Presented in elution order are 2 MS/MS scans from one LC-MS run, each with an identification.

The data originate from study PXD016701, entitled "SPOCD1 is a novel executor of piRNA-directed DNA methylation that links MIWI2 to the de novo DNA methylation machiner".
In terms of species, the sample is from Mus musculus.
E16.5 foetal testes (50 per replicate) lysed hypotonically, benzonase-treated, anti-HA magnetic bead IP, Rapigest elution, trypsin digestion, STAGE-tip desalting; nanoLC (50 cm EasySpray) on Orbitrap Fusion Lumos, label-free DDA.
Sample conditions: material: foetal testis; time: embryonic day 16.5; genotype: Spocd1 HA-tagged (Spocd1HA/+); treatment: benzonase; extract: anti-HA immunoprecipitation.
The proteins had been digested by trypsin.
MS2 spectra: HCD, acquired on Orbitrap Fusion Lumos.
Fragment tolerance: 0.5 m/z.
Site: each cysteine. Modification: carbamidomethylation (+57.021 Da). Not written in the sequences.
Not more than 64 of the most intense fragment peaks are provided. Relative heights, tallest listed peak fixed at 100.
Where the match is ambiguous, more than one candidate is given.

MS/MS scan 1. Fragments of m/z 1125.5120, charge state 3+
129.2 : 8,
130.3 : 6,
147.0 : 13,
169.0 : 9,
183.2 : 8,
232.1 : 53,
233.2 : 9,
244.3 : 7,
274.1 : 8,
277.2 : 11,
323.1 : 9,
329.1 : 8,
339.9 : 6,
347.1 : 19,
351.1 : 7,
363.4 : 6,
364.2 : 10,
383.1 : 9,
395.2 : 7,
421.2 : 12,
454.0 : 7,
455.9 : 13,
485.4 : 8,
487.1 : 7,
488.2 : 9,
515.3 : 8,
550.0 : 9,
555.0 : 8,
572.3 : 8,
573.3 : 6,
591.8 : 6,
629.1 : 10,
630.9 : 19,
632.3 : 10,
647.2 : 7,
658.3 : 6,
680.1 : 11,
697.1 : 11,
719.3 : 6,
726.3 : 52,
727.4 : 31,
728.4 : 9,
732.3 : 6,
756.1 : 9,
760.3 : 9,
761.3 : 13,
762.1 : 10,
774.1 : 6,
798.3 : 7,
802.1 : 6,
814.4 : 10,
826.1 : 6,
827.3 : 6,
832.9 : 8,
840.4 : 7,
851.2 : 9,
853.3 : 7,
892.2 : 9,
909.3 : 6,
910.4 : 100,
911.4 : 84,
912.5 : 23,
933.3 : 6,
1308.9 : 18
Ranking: {"SWM[Oxidation]EPLPGFPGGAGGGGGSGGGGGGGPGPVPSPGGPAN[Deamidated]GR": "90%"}
Modifications: oxidation on M3 and deamidation on N38; Calculated monoisotopic mass: 3373.5171 Da; Matched intensity: 43%; Cleavages seen: 13 of 39; Source protein: Homeobox protein Hox-D9 (Hoxd9, P28357); Position in protein: 106-145; Observed mass: 3373.514 Da
Explained peaks:
129.2 : 8 unassigned,
130.3 : 6 unassigned,
147.0 : 13 unassigned,
169.0 : 9 unassigned,
183.2 : 8 unassigned,
232.1 : 53 y2,
233.2 : 9 unassigned,
244.3 : 7 unassigned,
274.1 : 8 b2,
277.2 : 11 unassigned,
323.1 : 9 unassigned,
329.1 : 8 y3-18,
339.9 : 6 unassigned,
347.1 : 19 y3,
351.1 : 7 unassigned,
363.4 : 6 unassigned,
364.2 : 10 unassigned,
383.1 : 9 unassigned,
395.2 : 7 unassigned,
421.2 : 12 b3,
454.0 : 7 unassigned,
455.9 : 13 y10^2+,
485.4 : 8 unassigned,
487.1 : 7 unassigned,
488.2 : 9 unassigned,
515.3 : 8 y5,
550.0 : 9 b4,
555.0 : 8 unassigned,
572.3 : 8 y6,
573.3 : 6 unassigned,
591.8 : 6 unassigned,
629.1 : 10 unassigned,
630.9 : 19 y14^2+,
632.3 : 10 unassigned,
647.2 : 7 b5,
658.3 : 6 unassigned,
680.1 : 11 unassigned,
697.1 : 11 unassigned,
719.3 : 6 unassigned,
726.3 : 52 y8,
727.4 : 31 y8 M+1,
728.4 : 9 unassigned,
732.3 : 6 a6,
756.1 : 9 unassigned,
760.3 : 9 b6,
761.3 : 13 unassigned,
762.1 : 10 unassigned,
774.1 : 6 unassigned,
798.3 : 7 unassigned,
802.1 : 6 y20^2+,
814.4 : 10 unassigned,
826.1 : 6 unassigned,
827.3 : 6 unassigned,
832.9 : 8 unassigned,
840.4 : 7 unassigned,
851.2 : 9 unassigned,
853.3 : 7 unassigned,
892.2 : 9 unassigned,
909.3 : 6 unassigned,
910.4 : 100 y10,
911.4 : 84 unassigned,
912.5 : 23 unassigned,
933.3 : 6 unassigned,
1308.9 : 18 unassigned

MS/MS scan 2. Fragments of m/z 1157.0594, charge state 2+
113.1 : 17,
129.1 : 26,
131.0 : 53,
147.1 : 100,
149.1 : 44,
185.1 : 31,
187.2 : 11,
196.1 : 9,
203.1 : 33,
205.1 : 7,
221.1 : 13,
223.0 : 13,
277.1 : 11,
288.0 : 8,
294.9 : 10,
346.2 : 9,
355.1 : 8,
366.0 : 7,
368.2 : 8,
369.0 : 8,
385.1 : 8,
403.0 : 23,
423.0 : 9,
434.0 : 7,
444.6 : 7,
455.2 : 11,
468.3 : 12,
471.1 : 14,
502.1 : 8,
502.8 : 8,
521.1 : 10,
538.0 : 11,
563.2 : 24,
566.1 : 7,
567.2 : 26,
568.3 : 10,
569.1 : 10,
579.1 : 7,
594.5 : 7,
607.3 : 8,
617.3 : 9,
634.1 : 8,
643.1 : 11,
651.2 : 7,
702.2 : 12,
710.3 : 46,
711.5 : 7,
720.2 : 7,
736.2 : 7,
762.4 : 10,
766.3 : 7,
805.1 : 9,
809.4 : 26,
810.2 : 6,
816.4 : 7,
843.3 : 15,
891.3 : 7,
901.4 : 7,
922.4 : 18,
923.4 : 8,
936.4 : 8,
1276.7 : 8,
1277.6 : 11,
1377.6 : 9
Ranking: {"DGN[Deamidated]DYSLGLTPTGVLVFEGETK": "95%"}
Modifications: deamidation on N3; Calculated monoisotopic mass: 2312.1060 Da; Matched intensity: 37%; Cleavages seen: 11 of 21; Source protein: Band 4.1-like protein 5 (Epb41l5, Q8BGS1); Position in protein: 241-262; Observed mass: 2312.104 Da
Explained peaks:
113.1 : 17 unassigned,
129.1 : 26 y1-18,
131.0 : 53 unassigned,
147.1 : 100 y1,
149.1 : 44 unassigned,
185.1 : 31 unassigned,
187.2 : 11 unassigned,
196.1 : 9 unassigned,
203.1 : 33 unassigned,
205.1 : 7 unassigned,
221.1 : 13 unassigned,
223.0 : 13 unassigned,
277.1 : 11 unassigned,
288.0 : 8 b3,
294.9 : 10 unassigned,
346.2 : 9 unassigned,
355.1 : 8 unassigned,
366.0 : 7 unassigned,
368.2 : 8 unassigned,
369.0 : 8 unassigned,
385.1 : 8 b4-18,
403.0 : 23 b4,
423.0 : 9 unassigned,
434.0 : 7 unassigned,
444.6 : 7 unassigned,
455.2 : 11 unassigned,
468.3 : 12 unassigned,
471.1 : 14 unassigned,
502.1 : 8 unassigned,
502.8 : 8 unassigned,
521.1 : 10 unassigned,
538.0 : 11 unassigned,
563.2 : 24 y5,
566.1 : 7 b5,
567.2 : 26 unassigned,
568.3 : 10 unassigned,
569.1 : 10 unassigned,
579.1 : 7 unassigned,
594.5 : 7 unassigned,
607.3 : 8 unassigned,
617.3 : 9 unassigned,
634.1 : 8 unassigned,
643.1 : 11 unassigned,
651.2 : 7 unassigned,
702.2 : 12 unassigned,
710.3 : 46 y6,
711.5 : 7 y6 M+1,
720.2 : 7 unassigned,
736.2 : 7 unassigned,
762.4 : 10 unassigned,
766.3 : 7 b7,
805.1 : 9 unassigned,
809.4 : 26 y7,
810.2 : 6 y7 M+1,
816.4 : 7 unassigned,
843.3 : 15 unassigned,
891.3 : 7 unassigned,
901.4 : 7 unassigned,
922.4 : 18 y8,
923.4 : 8 y8 M+1,
936.4 : 8 b9,
1276.7 : 8 y12,
1277.6 : 11 unassigned,
1377.6 : 9 y13